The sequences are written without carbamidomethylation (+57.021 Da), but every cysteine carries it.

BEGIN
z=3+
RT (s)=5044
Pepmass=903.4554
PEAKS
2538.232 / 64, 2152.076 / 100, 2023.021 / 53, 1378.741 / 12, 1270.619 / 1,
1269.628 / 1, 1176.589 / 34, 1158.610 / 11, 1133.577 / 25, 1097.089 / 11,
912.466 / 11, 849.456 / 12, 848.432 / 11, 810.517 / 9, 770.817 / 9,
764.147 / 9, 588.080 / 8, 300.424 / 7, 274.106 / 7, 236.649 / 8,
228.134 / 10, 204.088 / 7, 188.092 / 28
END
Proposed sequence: AVGESLEAQQYGVAFPKGSDELREK
Assignment confidence: very likely, 90%
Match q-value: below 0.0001
Measured neutral mass: 2707.344 Da
Stretches of unproven order: A1-V2, S5-L6, A8-Q9, Y11-F15, P16-K25
Peak identities: b3 at 228.134, y15^2 at 848.432, y16^2 at 912.466, y10 at 1158.610, y21^2 at 1176.589, y23^2 at 1269.628, y18 at 2023.021, y19 at 2152.076, y23 at 2538.232

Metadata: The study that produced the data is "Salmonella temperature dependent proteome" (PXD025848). The specimen is from Salmonella enterica subsp. enterica serovar Typhimurium str. 14028S. The study examines how Salmonella Typhimurium adapts its proteome to growth outside the host, combining nutrient-rich (LB) or minimal (PCN) medium with growth temperatures from 8 °C to 37 °C. Whole-cell lysates of wild-type cultures at late-log phase were analysed by label-free quantification, with three biological replicates per condition. Each lower temperature was compared with 37 °C in the same medium. Sample details: strain: 14028s (NCTC 12023); genotype: wild type; material: whole cell lysate; treatment: growth temperature 20 °C; medium: LB medium. The sample was digested using trypsin. Measured on Q Exactive.